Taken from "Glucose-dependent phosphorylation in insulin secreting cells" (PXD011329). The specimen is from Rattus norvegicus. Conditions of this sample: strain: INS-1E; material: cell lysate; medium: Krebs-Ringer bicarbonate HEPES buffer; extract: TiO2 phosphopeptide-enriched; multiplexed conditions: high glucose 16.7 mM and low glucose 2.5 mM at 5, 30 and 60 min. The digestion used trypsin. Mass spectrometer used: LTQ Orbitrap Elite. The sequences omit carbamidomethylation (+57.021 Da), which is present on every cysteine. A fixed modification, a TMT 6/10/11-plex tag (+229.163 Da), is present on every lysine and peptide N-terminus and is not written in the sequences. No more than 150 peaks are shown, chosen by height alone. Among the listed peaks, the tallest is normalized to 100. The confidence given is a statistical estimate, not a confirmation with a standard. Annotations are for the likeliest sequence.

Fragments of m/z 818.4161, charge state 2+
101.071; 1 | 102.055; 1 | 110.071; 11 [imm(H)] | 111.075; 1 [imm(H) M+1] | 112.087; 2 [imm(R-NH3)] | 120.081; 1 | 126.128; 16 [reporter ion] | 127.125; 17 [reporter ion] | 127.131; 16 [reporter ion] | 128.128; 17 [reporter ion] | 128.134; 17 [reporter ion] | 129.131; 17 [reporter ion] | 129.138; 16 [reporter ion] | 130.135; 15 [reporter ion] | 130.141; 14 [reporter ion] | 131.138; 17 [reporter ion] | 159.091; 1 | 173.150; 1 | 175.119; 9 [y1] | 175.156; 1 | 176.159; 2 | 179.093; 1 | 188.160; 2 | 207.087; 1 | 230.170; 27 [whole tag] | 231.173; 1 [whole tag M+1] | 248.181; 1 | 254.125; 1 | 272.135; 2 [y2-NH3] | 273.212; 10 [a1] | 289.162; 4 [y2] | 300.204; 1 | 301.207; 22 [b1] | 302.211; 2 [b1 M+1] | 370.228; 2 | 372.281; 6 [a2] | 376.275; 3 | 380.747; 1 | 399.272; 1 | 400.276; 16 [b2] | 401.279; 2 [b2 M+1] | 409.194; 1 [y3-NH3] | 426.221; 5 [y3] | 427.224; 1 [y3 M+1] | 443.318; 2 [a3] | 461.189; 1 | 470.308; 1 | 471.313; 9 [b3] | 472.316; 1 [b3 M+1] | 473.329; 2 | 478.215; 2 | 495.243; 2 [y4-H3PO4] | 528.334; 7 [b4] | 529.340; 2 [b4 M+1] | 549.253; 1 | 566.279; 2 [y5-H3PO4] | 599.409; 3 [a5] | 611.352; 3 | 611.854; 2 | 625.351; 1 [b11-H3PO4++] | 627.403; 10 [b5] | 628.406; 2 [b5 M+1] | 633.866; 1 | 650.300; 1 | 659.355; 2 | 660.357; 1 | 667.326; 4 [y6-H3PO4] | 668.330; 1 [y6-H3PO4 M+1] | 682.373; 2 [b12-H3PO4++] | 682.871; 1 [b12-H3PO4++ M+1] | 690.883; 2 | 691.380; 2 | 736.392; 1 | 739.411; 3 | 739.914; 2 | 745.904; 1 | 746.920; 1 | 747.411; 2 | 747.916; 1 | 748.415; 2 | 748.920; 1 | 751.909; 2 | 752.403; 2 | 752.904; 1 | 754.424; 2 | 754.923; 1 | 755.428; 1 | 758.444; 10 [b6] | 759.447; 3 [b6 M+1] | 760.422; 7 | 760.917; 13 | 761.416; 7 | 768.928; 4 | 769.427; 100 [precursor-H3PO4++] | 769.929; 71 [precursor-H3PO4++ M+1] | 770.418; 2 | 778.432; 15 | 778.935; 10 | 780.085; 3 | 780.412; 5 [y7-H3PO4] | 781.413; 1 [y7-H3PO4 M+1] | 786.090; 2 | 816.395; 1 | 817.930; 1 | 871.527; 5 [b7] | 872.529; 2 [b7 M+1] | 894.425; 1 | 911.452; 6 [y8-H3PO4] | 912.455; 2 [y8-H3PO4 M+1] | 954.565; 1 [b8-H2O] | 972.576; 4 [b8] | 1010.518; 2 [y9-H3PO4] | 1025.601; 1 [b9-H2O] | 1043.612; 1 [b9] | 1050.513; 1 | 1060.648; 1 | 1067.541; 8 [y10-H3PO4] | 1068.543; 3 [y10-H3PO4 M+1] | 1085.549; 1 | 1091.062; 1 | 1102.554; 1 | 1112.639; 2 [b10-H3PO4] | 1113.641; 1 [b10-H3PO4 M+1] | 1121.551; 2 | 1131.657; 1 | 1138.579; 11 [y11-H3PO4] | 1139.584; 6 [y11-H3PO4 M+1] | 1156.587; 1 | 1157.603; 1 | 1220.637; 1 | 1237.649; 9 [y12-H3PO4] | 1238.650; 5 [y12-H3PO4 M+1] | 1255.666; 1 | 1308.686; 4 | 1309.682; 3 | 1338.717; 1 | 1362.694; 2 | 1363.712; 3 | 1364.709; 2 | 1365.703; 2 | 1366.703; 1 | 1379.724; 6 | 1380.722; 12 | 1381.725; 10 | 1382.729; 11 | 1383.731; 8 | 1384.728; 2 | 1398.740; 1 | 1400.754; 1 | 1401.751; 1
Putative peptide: AVAGVMITAS(+79.97)HNR
ID confidence: very strong
Theoretical neutral mass: 1634.8167 Da
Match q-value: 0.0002
Protein match: RCG40012, isoform CRA_a (Pgm2l1, A6I6M0)
Protein's organism: Rattus norvegicus
Residues whose order the peaks leave open: none